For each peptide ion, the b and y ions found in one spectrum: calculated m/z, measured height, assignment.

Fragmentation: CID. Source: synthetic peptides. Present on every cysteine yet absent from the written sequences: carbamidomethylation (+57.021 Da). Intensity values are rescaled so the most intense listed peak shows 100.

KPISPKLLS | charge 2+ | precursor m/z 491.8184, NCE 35
219.134 ... 10% [y(2)]
226.155 ... 10% [b(2)]
339.239 ... 15% [b(3)]
382.755 ... 10% [b(7)++]
426.271 ... 15% [b(4)]
427.771 ... 45% [y(8)++]
439.297 ... 65% [b(8)++]
460.313 ... 100% [y(4)]
557.366 ... 10% [y(5)]
644.398 ... 20% [y(6)]
651.419 ... 20% [b(6)]
757.482 ... 10% [y(7)]
764.503 ... 15% [b(7)]
854.535 ... 35% [y(8)]

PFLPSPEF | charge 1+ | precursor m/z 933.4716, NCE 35
358.213 ... 3% [b(3)]
392.182 ... 46% [y(3)]
479.214 ... 3% [y(4)]
542.297 ... 15% [b(5)]
576.266 ... 100% [y(5)]
639.350 ... 1% [b(6)]
689.350 ... 20% [y(6)]
768.393 ... 13% [b(7)]
836.419 ... 1% [y(7)]

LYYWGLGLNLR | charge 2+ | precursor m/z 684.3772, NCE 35
277.155 ... 34% [b(2)]
288.203 ... 6% [y(2)]
402.246 ... 32% [y(3)]
440.218 ... 34% [b(3)]
515.330 ... 15% [y(4)]
546.303 ... 59% [y(9)++]
572.352 ... 92% [y(5)]
626.297 ... 31% [b(4)]
627.835 ... 17% [y(10)++]
742.457 ... 100% [y(7)]
796.403 ... 56% [b(6)]
853.424 ... 14% [b(7)]
928.536 ... 65% [y(8)]
966.508 ... 14% [b(8)]
1080.551 ... 8% [b(9)]
1091.600 ... 68% [y(9)]
1193.635 ... 6% [b(10)]
1254.663 ... 3% [y(10)]

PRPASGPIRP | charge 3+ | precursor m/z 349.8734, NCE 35
116.071 ... 1% [y(1)]
127.584 ... 1% [b(2)++]
211.629 ... 4% [b(4)++]
241.658 ... 64% [y(4)++]
254.161 ... 13% [b(2)]
255.145 ... 10% [b(5)++]
270.169 ... 29% [y(5)++]
272.172 ... 100% [y(2)]
283.656 ... 25% [b(6)++]
313.685 ... 4% [y(6)++]
332.182 ... 28% [b(7)++]
385.256 ... 12% [y(3)]
388.724 ... 3% [b(8)++]
397.730 ... 9% [y(8)++]
422.251 ... 10% [b(4)]
466.775 ... 7% [b(9)++]
475.780 ... 5% [y(9)++]
482.309 ... 22% [y(4)]
509.283 ... 9% [b(5)]
539.330 ... 7% [y(5)]
566.305 ... 17% [b(6)]
626.362 ... 2% [y(6)]

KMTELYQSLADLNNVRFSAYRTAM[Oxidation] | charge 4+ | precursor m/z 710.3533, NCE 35
302.162 ... 2% [b(5)++]
329.155 ... 3% [y(5)++]
361.190 ... 1% [b(3)]
373.519 ... 1% [y(9)+++]
408.189 ... 1% [y(7)++]
444.556 ... 1% [y(11)+++]
447.723 ... 4% [b(7)++]
481.724 ... 10% [y(8)++]
482.570 ... 5% [y(12)+++]
490.233 ... 3% [b(4)]
491.239 ... 5% [b(8)++]
494.239 ... 5% [y(4)]
520.265 ... 2% [y(13)+++]
547.781 ... 12% [b(9)++]
558.607 ... 3% [y(14)+++]
559.774 ... 12% [y(9)++]
582.286 ... 5% [y(15)+++]
583.300 ... 19% [b(10)++]
603.317 ... 8% [b(5)]
609.308 ... 6% [y(10)++]
619.981 ... 11% [y(16)+++]
626.324 ... 9% [b(16)+++]
640.813 ... 8% [b(11)++]
648.991 ... 3% [y(17)+++]
657.302 ... 30% [y(5)]
666.330 ... 8% [y(11)++]
675.347 ... 8% [b(17)+++]
691.678 ... 6% [y(18)+++]
697.355 ... 19% [b(12)++]
723.351 ... 35% [y(12)++]
728.340 ... 27% [y(6)]
746.032 ... 2% [y(19)+++]
754.377 ... 4% [b(13)++]
766.380 ... 10% [b(6)]
779.893 ... 16% [y(13)++]
782.391 ... 7% [b(20)+++]
783.727 ... 2% [y(20)+++]
811.398 ... 7% [b(14)++]
815.372 ... 3% [y(7)]
826.741 ... 3% [y(21)+++]
834.425 ... 11% [b(21)+++]
837.407 ... 55% [y(14)++]
860.423 ... 1% [y(22)+++]
860.932 ... 11% [b(15)++]
868.108 ... 12% [b(22)+++]
872.925 ... 100% [y(15)++]
891.787 ... 30% [b(23)+++]
894.439 ... 4% [b(7)]
904.104 ... 3% [y(23)+++]
929.467 ... 11% [y(16)++]
938.983 ... 15% [b(16)++]
962.440 ... 6% [y(8)]
972.983 ... 20% [y(17)++]
981.471 ... 10% [b(8)]
1012.517 ... 6% [b(17)++]
1056.033 ... 3% [b(18)++]
1091.552 ... 9% [b(19)++]
1094.555 ... 3% [b(9)]
1165.592 ... 2% [b(10)]

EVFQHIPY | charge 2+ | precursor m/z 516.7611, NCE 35
182.081 ... 2% [y(1)]
229.118 ... 6% [b(2)]
279.134 ... 100% [y(2)]
376.187 ... 3% [b(3)]
377.698 ... 1% [b(6)++]
392.218 ... 5% [y(3)]
402.706 ... 43% [y(6)++]
426.224 ... 11% [b(7)++]
504.245 ... 2% [b(4)]
529.277 ... 12% [y(4)]
641.304 ... 2% [b(5)]
657.336 ... 10% [y(5)]
754.388 ... 37% [b(6)]
804.404 ... 22% [y(6)]

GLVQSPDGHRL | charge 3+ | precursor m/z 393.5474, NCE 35
171.113 ... 10% [b(2)]
241.645 ... 2% [y(4)++]
270.181 ... 7% [b(3)]
299.159 ... 2% [y(5)++]
347.685 ... 3% [y(6)++]
446.220 ... 15% [b(9)++]
455.230 ... 26% [y(8)++]
504.765 ... 100% [y(9)++]
597.310 ... 1% [y(5)]

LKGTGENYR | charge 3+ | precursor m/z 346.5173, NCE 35
169.595 ... 4% [y(2)++]
175.119 ... 11% [y(1)]
200.631 ... 2% [b(4)++]
226.616 ... 28% [y(3)++]
229.142 ... 4% [b(5)++]
242.186 ... 21% [b(2)]
291.138 ... 2% [y(4)++]
293.663 ... 79% [b(6)++]
299.208 ... 2% [b(3)]
319.648 ... 12% [y(5)++]
338.182 ... 51% [y(2)]
370.172 ... 2% [y(6)++]
398.683 ... 23% [y(7)++]
400.255 ... 12% [b(4)]
432.217 ... 7% [b(8)++]
452.225 ... 100% [y(3)]
457.277 ... 9% [b(5)]
462.730 ... 88% [y(8)++]
581.268 ... 4% [y(4)]
586.320 ... 15% [b(6)]
638.289 ... 6% [y(5)]
700.362 ... 2% [b(7)]

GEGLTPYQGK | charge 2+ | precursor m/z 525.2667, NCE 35
187.071 ... 7% [b(2)]
204.134 ... 4% [y(2)]
244.093 ... 12% [b(3)]
332.193 ... 2% [y(3)]
347.182 ... 1% [y(6)++]
357.177 ... 22% [b(4)]
432.235 ... 2% [y(8)++]
458.225 ... 32% [b(5)]
495.256 ... 1% [y(4)]
592.309 ... 92% [y(5)]
693.357 ... 100% [y(6)]
718.341 ... 2% [b(7)]
806.441 ... 4% [y(7)]
846.399 ... 6% [b(8)]
863.462 ... 28% [y(8)]

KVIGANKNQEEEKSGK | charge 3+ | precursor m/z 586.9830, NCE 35
204.134 ... 2% [y(2)]
228.171 ... 3% [b(2)]
291.166 ... 4% [y(3)]
341.255 ... 2% [b(3)]
419.261 ... 1% [y(4)]
469.313 ... 3% [b(5)]
524.749 ... 5% [y(9)++]
541.801 ... 2% [b(10)++]
548.304 ... 4% [y(5)]
645.818 ... 4% [y(11)++]
670.844 ... 2% [b(12)++]
677.346 ... 4% [y(6)]
681.336 ... 3% [y(12)++]
709.847 ... 35% [y(13)++]
711.451 ... 5% [b(7)]
734.891 ... 2% [b(13)++]
766.389 ... 100% [y(14)++]
778.407 ... 6% [b(14)++]
806.389 ... 9% [y(7)]
815.923 ... 96% [y(15)++]
825.494 ... 1% [b(8)]
934.448 ... 2% [y(8)]
1048.491 ... 1% [y(9)]

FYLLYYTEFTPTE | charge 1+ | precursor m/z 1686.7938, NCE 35
700.370 ... 3% [b(5)]
824.367 ... 1% [y(7)]
863.434 ... 7% [b(6)]
964.482 ... 10% [b(7)]
987.431 ... 3% [y(8)]
1093.524 ... 13% [b(8)]
1150.494 ... 4% [y(9)]
1240.593 ... 33% [b(9)]
1263.578 ... 2% [y(10)]
1341.640 ... 100% [b(10)]
1376.662 ... 1% [y(11)]
1539.725 ... 4% [y(12)]